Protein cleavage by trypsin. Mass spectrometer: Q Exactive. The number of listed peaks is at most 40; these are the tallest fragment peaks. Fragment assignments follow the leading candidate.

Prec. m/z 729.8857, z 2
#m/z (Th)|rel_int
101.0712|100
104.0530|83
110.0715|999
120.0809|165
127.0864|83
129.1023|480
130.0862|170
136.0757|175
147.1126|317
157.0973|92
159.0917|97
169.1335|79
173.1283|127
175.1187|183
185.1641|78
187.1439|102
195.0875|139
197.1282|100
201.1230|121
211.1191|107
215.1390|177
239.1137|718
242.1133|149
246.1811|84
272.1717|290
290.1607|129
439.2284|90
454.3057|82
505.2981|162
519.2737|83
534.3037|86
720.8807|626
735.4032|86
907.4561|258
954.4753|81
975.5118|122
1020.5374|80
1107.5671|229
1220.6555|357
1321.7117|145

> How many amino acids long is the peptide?
14 amino acid residues.

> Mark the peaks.
  104.0530 imm. M
  110.0715 imm. H
  129.1023 y1-H2O
  130.0862 y1-NH3
  147.1126 y1
  173.1283 int. LS-CO
  187.1439 int. TL-CO
  197.1282 int. TL-H2O
  201.1230 int. LS
  211.1191 a2
  215.1390 int. TL
  239.1137 b2
  246.1811 y2
  439.2284 b4
  505.2981 y5
  534.3037 b5-H2O
  720.8807 prec-H2O(2+)
  735.4032 y7
  907.4561 y9
  954.4753 b9
  1020.5374 y10
  1107.5671 y11
  1220.6555 y12
  1321.7117 y13

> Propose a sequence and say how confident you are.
{"HTLSIGDMVTGTVK": "99%"}

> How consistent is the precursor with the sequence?
Against the calculated m/z of 729.8847, the error is +1.4 ppm.

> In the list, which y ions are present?
y1, y2, y5, y7, y9, y10, y11, y12 and y13.